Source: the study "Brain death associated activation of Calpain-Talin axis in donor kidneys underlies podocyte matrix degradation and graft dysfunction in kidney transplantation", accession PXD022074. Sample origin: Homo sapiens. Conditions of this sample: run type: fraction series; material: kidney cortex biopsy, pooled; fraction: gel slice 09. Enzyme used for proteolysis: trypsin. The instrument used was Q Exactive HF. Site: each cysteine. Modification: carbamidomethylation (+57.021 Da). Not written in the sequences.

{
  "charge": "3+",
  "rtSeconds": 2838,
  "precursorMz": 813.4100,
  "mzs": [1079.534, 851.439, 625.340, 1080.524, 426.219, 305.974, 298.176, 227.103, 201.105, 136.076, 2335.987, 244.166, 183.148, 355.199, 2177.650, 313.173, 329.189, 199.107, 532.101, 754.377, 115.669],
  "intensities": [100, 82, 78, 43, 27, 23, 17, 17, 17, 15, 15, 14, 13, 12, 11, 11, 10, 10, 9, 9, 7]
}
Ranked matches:
1. GEPLSPEKYVTSAPMPEPQAPGR 55%
Fragment assignments:
mz,ion
136.076,immonium Y
199.107,int. EP-28
227.103,int. EP
298.176,int. PLS
313.173,y6^2
329.189,y3
426.219,y8^2
625.340,y6
754.377,y7
851.439,y8
1079.534,y10